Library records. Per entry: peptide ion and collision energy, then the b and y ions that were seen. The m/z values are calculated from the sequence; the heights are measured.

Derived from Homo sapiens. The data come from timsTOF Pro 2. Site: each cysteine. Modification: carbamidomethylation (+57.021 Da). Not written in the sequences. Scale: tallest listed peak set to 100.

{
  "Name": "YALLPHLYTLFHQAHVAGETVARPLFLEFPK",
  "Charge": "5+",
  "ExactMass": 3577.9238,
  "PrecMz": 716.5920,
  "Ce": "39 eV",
  "ms2": {"348.1974": [100, "b6++"], "235.1077": [98, "b2"], "773.9351": [96, "y13++"], "780.4291": [96, "y6"], "802.4457": [94, "y14++"], "799.4299": [93, "b13++"], "486.2711": [91, "b8++"], "609.3557": [80, "y10++"], "391.2340": [79, "y3"], "956.0280": [78, "y17++"], "461.2758": [75, "b4"], "348.1918": [74, "b3"], "991.5466": [72, "y18++"], "520.2766": [63, "y4"], "1055.5758": [63, "y19++"], "1254.1815": [57, "y22++"], "695.3875": [56, "b6"], "837.9643": [55, "y15++"], "1442.7791": [54, "y25++"], "1124.1053": [53, "y20++"], "971.5349": [42, "b8"], "1185.6666": [31, "b10"], "1304.7053": [28, "y23++"], "893.5131": [28, "y7"], "558.3286": [18, "b5"]}
}

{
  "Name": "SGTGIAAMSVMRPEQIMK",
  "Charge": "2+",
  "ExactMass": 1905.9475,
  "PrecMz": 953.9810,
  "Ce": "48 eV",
  "ms2": {"303.1299": [100, "b4"], "487.2511": [89, "b6"], "558.2882": [79, "b7"], "278.1533": [74, "y2"], "745.3913": [74, "y6"], "776.3607": [74, "b9"], "1218.6333": [66, "y10"], "519.2960": [65, "y4"], "875.4291": [65, "b10"], "901.4924": [65, "y7"], "1131.6013": [60, "y9"], "648.3385": [52, "y5"], "1420.7109": [49, "y12"], "689.3287": [45, "b8"], "1349.6738": [40, "y11"], "1162.5707": [22, "b12"], "1032.5328": [10, "y8"], "1491.7480": [10, "y13"]}
}

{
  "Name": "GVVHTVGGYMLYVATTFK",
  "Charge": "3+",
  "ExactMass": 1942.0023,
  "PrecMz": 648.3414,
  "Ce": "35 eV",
  "ms2": {"666.3821": [100, "y6"], "870.4468": [96, "b9"], "567.3137": [78, "y5"], "829.4454": [62, "y7"], "707.3835": [54, "b8"], "942.5295": [50, "y8"], "1001.4873": [45, "b10"], "393.2245": [36, "b4"], "844.4293": [28, "y15++"], "471.7684": [28, "y8++"], "774.8976": [28, "b15++"], "1114.5714": [26, "b11"], "496.2766": [25, "y4"], "537.2886": [25, "y9++"], "650.3621": [25, "b7"], "557.7893": [23, "b11++"], "395.2289": [23, "y3"], "593.3406": [20, "b6"], "494.2722": [18, "b5"], "294.1812": [16, "y2"], "1277.6348": [15, "b12"], "688.8552": [15, "b13++"], "1073.5699": [12, "y9"], "435.7271": [2, "b9++"]}
}

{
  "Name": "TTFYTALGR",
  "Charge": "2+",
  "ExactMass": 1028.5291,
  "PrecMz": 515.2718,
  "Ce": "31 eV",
  "ms2": {"827.4410": [100, "y7"], "680.3726": [63, "y6"], "517.3093": [52, "y5"], "416.2616": [25, "y4"], "232.1404": [16, "y2"], "345.2245": [15, "y3"], "513.2344": [15, "b4"], "350.1711": [13, "b3"], "928.4887": [10, "y8"], "685.3192": [9, "b6"]}
}

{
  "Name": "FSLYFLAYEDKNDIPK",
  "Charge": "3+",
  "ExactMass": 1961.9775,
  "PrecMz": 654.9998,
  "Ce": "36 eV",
  "ms2": {"653.3379": [100, "y11++"], "726.8721": [98, "y12++"], "244.1656": [96, "y2"], "860.4169": [94, "b14++"], "808.4037": [90, "y13++"], "958.4840": [85, "y8"], "714.4145": [77, "y6"], "348.1918": [75, "b3"], "561.2773": [62, "y9++"], "908.4618": [60, "y15++"], "803.8748": [58, "b13++"], "479.7456": [57, "y8++"], "235.1077": [55, "b2"], "511.2551": [54, "b4"], "864.9458": [54, "y14++"], "842.4447": [51, "b7"], "658.3235": [50, "b5"], "472.2766": [48, "y4"], "1192.5845": [48, "y10"], "586.3195": [47, "y5"], "357.2496": [46, "y3"], "908.9432": [44, "b15++"], "1121.5474": [44, "y9"], "596.7958": [36, "y10++"], "1615.8003": [35, "y13"], "829.4414": [34, "y7"], "1452.7369": [25, "y12"], "746.3614": [24, "b12++"], "1305.6685": [21, "y11"], "771.4076": [20, "b6"]}
}

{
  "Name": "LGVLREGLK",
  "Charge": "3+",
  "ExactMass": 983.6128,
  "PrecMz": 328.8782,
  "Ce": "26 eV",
  "ms2": {"715.4461": [100, "y6"], "358.2267": [19, "y6++"], "270.1868": [17, "b5++"], "539.3664": [15, "b5"], "334.7081": [10, "b6++"], "668.4090": [9, "b6"], "407.7609": [9, "y7++"], "725.4305": [5, "b7"], "814.5145": [5, "y7"]}
}

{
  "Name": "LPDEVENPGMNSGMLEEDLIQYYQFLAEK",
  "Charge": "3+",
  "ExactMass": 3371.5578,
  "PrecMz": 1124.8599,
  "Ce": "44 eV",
  "ms2": {"276.1554": [100, "y2"], "1082.4823": [81, "b10"], "735.4036": [80, "y6"], "347.1925": [76, "y3"], "898.4669": [76, "y7"], "1146.0487": [57, "y19++"], "460.2766": [42, "y4"], "683.3246": [40, "b6"], "1415.7570": [38, "y11"], "1471.6191": [35, "b14"], "894.4203": [34, "b8"], "1061.5303": [34, "y8"], "554.2820": [29, "b5"], "607.3450": [24, "y5"], "1189.5887": [23, "y9"], "1196.5253": [21, "b11"], "797.3676": [14, "b7"], "1302.6729": [14, "y10"]}
}

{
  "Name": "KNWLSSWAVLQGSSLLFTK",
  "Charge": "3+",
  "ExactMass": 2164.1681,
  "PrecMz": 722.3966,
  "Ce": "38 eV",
  "ms2": {"973.4890": [100, "b8"], "852.4825": [91, "y8"], "716.3726": [53, "b6"], "248.1605": [50, "y2"], "980.5411": [45, "y9"], "1093.6252": [41, "y10"], "1072.5575": [35, "b9"], "962.0223": [33, "y17++"], "426.7449": [31, "y8++"], "902.4519": [31, "b7"], "451.7296": [29, "b7++"], "542.3085": [29, "b4"], "593.3244": [29, "b10++"], "795.4611": [29, "y7"], "508.3130": [28, "y4"], "487.2481": [27, "b8++"], "629.3406": [27, "b5"], "685.8644": [25, "b12++"], "243.1452": [24, "b2"], "395.2289": [24, "y3"], "536.7823": [23, "b9++"], "1185.6415": [19, "b10"], "708.4291": [18, "y6"], "429.2245": [18, "b3"], "729.3804": [17, "b13++"], "725.4086": [16, "y13++"], "621.3970": [12, "y5"], "1192.6936": [5, "y11"]}
}

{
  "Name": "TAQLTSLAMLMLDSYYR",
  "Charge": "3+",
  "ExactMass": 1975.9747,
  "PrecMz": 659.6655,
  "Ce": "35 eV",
  "ms2": {"816.3887": [100, "y6"], "703.3046": [92, "y5"], "786.4356": [61, "b8"], "414.2347": [55, "b4"], "917.4761": [54, "b9"], "715.3985": [46, "b7"], "501.2456": [39, "y3"], "602.3144": [39, "b6"], "1060.5132": [35, "y8"], "947.4291": [32, "y7"], "1462.7069": [31, "y12"], "1191.5537": [30, "y9"], "588.2776": [21, "y4"], "1161.6006": [20, "b11"], "515.2824": [17, "b5"], "1274.6847": [5, "b12"]}
}

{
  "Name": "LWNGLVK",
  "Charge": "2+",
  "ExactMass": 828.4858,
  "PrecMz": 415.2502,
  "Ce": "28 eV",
  "ms2": {"716.4090": [100, "y6"], "530.3297": [63, "y5"], "416.2867": [60, "y4"], "359.2653": [43, "y3"], "246.1812": [36, "y2"], "471.2350": [35, "b4"], "683.3875": [17, "b6"]}
}

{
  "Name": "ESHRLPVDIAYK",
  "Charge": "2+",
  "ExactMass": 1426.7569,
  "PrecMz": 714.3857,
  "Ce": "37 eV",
  "ms2": {"381.2133": [100, "y3"], "510.2419": [78, "b4"], "310.1761": [78, "y2"], "354.1408": [60, "b3"], "494.2973": [48, "y4"], "934.4741": [44, "b8"], "1047.5582": [42, "b9"], "805.4454": [40, "y7"], "1118.5953": [40, "b10"], "918.5295": [31, "y8"], "708.3926": [23, "y6"]}
}

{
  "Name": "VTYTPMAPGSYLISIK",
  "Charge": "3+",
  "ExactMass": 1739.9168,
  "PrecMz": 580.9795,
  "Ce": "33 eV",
  "ms2": {"489.2870": [100, "y9++"], "977.5666": [63, "y9"], "1048.6038": [49, "y10"], "465.2344": [46, "b4"], "764.3647": [46, "b7"], "460.3130": [45, "y4"], "562.2872": [45, "b5"], "201.1234": [40, "b2"], "823.4924": [40, "y7"], "1168.5343": [39, "b11"], "347.2289": [38, "y3"], "821.4315": [34, "y15++"], "638.8521": [33, "y12++"], "693.3276": [30, "b6"], "1179.6442": [29, "y11"], "736.4603": [25, "y6"], "880.5139": [20, "y8"], "573.3970": [19, "y5"]}
}

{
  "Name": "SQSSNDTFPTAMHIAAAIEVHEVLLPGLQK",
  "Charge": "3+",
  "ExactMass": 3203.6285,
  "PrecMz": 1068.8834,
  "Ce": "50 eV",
  "ms2": {"1169.6512": [100, "y22++"], "542.3297": [91, "y5"], "616.8717": [86, "y11++"], "844.4907": [85, "y16++"], "867.3479": [77, "b8"], "567.3375": [73, "y10++"], "504.2049": [70, "b5"], "1169.5421": [56, "b22++"], "901.0327": [54, "y17++"], "1070.6010": [54, "y20++"], "655.4138": [53, "y6"], "773.4536": [49, "y14++"], "969.5622": [49, "y18++"], "996.6088": [48, "y9"], "1133.6677": [47, "y10"], "1465.7395": [46, "b28++"], "681.3930": [46, "y12++"], "1408.2441": [43, "y26++"], "865.8938": [43, "b17++"], "619.2318": [37, "b6"], "720.2795": [35, "b7"], "1232.7361": [34, "y11"], "737.9351": [32, "y13++"], "867.5662": [32, "y8"], "1219.0763": [31, "b23++"], "1267.5260": [31, "b12"], "390.1619": [28, "b4"], "1451.7603": [25, "y27++"], "922.4358": [23, "b18++"], "768.4978": [21, "y7"], "1588.7061": [20, "b15"], "1517.6689": [18, "b14"], "1495.2762": [14, "y28++"], "1121.1249": [11, "y21++"], "1035.0824": [7, "y19++"]}
}

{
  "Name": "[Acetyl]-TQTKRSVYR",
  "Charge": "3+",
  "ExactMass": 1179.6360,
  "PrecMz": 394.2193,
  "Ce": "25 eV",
  "ms2": {"455.2669": [100, "y7++"], "808.4788": [100, "y6"], "437.2507": [79, "y3"], "680.3839": [56, "y5"], "909.5265": [53, "y7"], "404.7430": [52, "y6++"], "503.7694": [50, "b8++"], "519.2961": [45, "y8++"]}
}